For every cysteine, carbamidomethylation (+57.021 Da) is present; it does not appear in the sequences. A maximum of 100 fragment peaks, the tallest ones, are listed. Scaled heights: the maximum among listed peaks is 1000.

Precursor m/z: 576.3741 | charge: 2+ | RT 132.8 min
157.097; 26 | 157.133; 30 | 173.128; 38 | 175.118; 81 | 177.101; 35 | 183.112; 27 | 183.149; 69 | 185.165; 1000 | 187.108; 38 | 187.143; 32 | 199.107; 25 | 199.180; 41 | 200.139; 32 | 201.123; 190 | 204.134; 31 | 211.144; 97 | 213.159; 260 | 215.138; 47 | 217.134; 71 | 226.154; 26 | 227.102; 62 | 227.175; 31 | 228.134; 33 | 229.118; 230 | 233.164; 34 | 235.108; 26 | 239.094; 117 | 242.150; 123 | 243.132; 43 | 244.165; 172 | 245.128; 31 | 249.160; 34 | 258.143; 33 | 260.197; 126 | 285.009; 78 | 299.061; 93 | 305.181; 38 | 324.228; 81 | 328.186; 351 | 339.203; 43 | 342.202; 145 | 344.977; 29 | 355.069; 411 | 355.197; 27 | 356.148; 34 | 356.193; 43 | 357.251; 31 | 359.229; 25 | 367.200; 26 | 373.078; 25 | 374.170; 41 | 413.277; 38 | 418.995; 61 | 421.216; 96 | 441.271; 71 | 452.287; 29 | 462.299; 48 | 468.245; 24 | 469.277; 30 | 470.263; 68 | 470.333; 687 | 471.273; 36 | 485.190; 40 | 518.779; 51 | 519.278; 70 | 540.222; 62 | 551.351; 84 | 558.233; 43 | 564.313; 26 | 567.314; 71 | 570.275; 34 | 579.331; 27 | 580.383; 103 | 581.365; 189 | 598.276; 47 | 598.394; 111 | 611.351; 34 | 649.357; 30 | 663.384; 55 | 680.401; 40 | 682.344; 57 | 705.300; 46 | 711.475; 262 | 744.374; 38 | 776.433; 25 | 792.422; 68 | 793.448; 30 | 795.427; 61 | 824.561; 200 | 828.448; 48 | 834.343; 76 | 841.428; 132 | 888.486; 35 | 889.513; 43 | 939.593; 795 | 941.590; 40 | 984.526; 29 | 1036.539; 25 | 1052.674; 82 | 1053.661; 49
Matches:
#1 VIDLLQPIIK [confident, 99%]
Chemical formula: C55H98N12O14
Precursor mass error: +1.0 ppm
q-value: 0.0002
Species: Aquifex aeolicus
Ions assigned: y2 at 260.197; y4 at 470.333; y5 at 598.394; y6 at 711.475; y7 at 824.561; y8 at 939.593; y9 at 1052.674; b2 at 213.159; b3 at 328.186; b4 at 441.271; y5-NH3 at 581.365; a2 at 185.165; a4 at 413.277; int(PI-CO) at 183.149; int(LL-CO) at 199.180; int(ID-CO) at 201.123; int(PI) at 211.144; int(LL) at 227.175; int(ID) at 229.118; int(LQ) at 242.150; int(PII) at 324.228; int(LQP) at 339.203; int(IDL) at 342.202; int(LLQP) at 452.287; int(DLLQ) at 470.263

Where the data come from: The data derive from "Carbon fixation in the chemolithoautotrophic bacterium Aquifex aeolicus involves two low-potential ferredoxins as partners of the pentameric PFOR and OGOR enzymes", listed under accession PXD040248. Sample: Aquifex aeolicus. Sample conditions: strain: VF5; material: cells; medium: SME mineral medium with thiosulfate under H2/CO2; time: late exponential phase; extract: total protein extract (5% SDS), S-Trap digestion. Cleaved with trypsin. How were the spectra acquired? On Q Exactive, using HCD.